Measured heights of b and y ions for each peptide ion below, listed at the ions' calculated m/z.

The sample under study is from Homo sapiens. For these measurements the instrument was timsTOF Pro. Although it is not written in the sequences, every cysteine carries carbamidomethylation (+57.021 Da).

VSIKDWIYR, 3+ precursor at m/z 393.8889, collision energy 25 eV
[338.182 370] y(2)
[440.737 999] y(6)^2+
[451.266 700] y(3)
[503.274 511] b(8)^2+
[637.346 566] y(4)
[752.373 503] y(5)
[880.468 913] y(6)

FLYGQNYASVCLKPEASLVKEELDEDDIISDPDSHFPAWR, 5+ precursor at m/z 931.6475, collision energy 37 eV
[261.160 647] b(2)
[407.211 577] y(6)^2+
[424.223 141] b(3)
[481.245 480] b(4)
[529.288 999] y(4)
[556.767 704] y(9)^2+
[609.303 532] b(5)
[614.281 628] y(10)^2+
[657.797 743] y(11)^2+
[676.357 570] y(5)
[714.339 416] y(12)^2+
[723.346 307] b(6)
[821.408 403] b(14)^2+
[885.908 403] y(15)^2+
[886.409 263] b(7)
[900.448 288] y(7)
[957.446 166] b(8)
[1044.479 288] b(9)
[1112.527 314] y(9)
[1363.651 218] y(23)^2+
[1427.670 301] y(12)

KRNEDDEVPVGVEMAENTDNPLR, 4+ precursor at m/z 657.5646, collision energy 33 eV
[322.162 823] b(5)^2+
[379.675 800] b(6)^2+
[385.256 346] y(3)
[444.196 647] b(7)^2+
[479.733 358] y(8)^2+
[493.731 454] b(8)^2+
[499.299 818] y(4)
[542.257 131] b(9)^2+
[591.791 505] b(10)^2+
[614.326 999] y(5)
[620.302 607] b(11)^2+
[643.316 114] b(5)
[645.293 114] y(11)^2+
[669.836 500] b(12)^2+
[715.373 443] y(6)
[734.357 568] b(13)^2+
[758.343 596] b(6)
[821.399 278] y(15)^2+
[829.416 301] y(7)
[835.396 443] b(15)^2+
[887.385 397] b(7)
[958.459 358] y(8)
[986.454 414] b(8)
[1029.496 959] y(9)
[1050.481 454] y(19)^2+
[1160.536 131] y(10)
[1289.579 397] y(11)
[1544.737 244] y(14)

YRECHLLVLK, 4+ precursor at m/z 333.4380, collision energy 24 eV
[320.172 599] b(2)
[359.265 427] y(3)
[373.656 999] b(5)^2+
[430.198 579] b(6)^2+
[609.245 765] b(4)
[746.304 482] b(5)

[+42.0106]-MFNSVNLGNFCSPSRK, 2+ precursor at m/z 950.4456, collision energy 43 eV
[487.299 999] y(4)
[522.202 858] b(4)
[848.397 999] b(7)
[1052.494 698] y(9)
[1166.530 537] b(10)
[1279.621 377] y(11)

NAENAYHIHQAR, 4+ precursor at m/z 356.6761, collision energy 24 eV
[256.140 999] y(4)^2+
[312.682 871] y(5)^2+
[315.130 392] b(3)
[374.215 942] y(3)
[381.212 492] y(6)^2+
[498.262 657] y(8)^2+
[511.274 692] y(4)
[624.358 514] y(5)
[761.417 457] y(6)
[924.480 314] y(7)

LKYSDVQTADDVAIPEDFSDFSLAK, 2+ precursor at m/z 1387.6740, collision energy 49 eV
[834.436 999] b(7)
[1121.547 222] b(10)
[1236.574 908] b(11)
[1255.584 585] y(11)
[1335.643 464] b(12)
[1519.764 262] b(14)

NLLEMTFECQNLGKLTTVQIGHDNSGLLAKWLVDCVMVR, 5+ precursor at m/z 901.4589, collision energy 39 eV
[390.181 657] y(6)^2+
[439.715 768] y(7)^2+
[496.257 475] y(8)^2+
[504.296 524] y(4)
[664.327 419] y(5)
[779.354 999] y(6)
[849.417 447] b(7)
[878.422 440] y(7)
[991.506 272] y(8)
[1167.595 405] b(20)^2+
[1177.586 405] y(9)
[1422.686 349] b(25)^2+

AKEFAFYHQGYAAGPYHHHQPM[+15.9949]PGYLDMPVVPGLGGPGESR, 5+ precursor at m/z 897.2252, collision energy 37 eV
[463.738 560] y(10)^2+
[513.272 999] y(11)^2+
[545.268 310] y(5)
[611.333 976] y(13)^2+
[659.311 447] y(7)
[829.416 394] y(9)
[926.469 409] y(10)
[969.950 916] b(17)^2+
[1025.537 204] y(11)
[1107.009 741] b(19)^2+
[1171.038 522] b(20)^2+

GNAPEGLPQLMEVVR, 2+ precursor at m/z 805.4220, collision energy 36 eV
[243.109 203] b(3)
[274.187 336] y(2)
[340.162 275] b(4)
[373.256 343] y(3)
[469.204 31] b(5)
[502.298 501] y(4)
[526.226 340] b(6)
[633.339 285] y(5)
[639.310 999] b(7)
[746.423 237] y(6)
[874.482 130] y(7)
[971.534 666] y(8)
[1084.618 189] y(9)
[1141.640 206] y(10)
[1237.588 158] b(12)
[1270.682 220] y(11)
[1367.735 100] y(12)

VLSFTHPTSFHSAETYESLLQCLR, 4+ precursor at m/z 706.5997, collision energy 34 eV
[213.160 279] b(2)
[288.203 60] y(2)
[288.650 181] y(4)^2+
[300.192 211] b(3)
[345.192 260] y(5)^2+
[448.234 303] y(3)
[576.292 734] y(4)
[627.817 241] b(11)^2+
[685.367 254] b(6)
[689.376 999] y(5)
[706.348 268] y(11)^2+
[706.852 254] b(13)^2+
[782.420 287] b(7)
[802.460 433] y(6)
[821.897 171] b(15)^2+
[889.492 141] y(7)
[903.428 181] b(16)^2+
[967.950 111] b(17)^2+
[970.499 138] b(9)
[1011.466 214] b(18)^2+
[1018.535 144] y(8)
[1068.008 160] b(19)^2+
[1070.012 122] y(18)^2+
[1117.568 138] b(10)
[1124.550 190] b(20)^2+
[1254.627 103] b(11)

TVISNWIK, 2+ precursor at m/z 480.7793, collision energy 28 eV
[260.197 594] y(2)
[560.319 622] y(4)
[647.351 914] y(5)
[701.362 961] b(6)
[760.435 999] y(6)
[859.504 547] y(7)